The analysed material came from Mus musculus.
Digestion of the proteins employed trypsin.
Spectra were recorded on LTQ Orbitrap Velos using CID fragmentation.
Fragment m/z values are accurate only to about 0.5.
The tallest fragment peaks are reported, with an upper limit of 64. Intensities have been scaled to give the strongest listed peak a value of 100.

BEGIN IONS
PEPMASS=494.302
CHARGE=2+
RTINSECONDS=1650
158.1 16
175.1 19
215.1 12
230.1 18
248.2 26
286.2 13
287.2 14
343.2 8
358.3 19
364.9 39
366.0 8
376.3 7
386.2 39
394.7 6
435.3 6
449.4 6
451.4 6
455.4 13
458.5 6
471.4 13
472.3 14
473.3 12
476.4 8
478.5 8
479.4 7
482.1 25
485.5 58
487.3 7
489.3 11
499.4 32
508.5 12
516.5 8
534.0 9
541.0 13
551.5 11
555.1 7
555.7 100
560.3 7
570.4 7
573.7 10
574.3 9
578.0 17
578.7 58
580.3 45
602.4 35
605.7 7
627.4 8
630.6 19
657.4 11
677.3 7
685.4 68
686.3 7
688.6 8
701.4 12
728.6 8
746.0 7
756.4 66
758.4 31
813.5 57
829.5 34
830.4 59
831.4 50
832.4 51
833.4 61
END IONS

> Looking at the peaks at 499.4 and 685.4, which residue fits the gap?
The match is tryptophan (W): gap 186.0, residue mass 186.1.

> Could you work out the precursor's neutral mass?
986.589 Da [(m/z − 1.00728) × 2].

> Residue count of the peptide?
Residues: 7.

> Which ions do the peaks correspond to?
158.1: y1-NH3, 175.1: y1, 215.1: y2-NH3, 286.2: y3-NH3, 287.2: b1, 358.3: a2, 386.2: b2, 471.4: a3, 485.5: p-H2O++, 489.3: y4, 499.4: b3, 602.4: y5, 657.4: a4, 685.4: b4, 686.3: b4 iso1, 701.4: y6, 728.6: a5, 756.4: b5, 813.5: b6

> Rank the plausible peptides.
[TMT6plex]-GVLWAGR (high)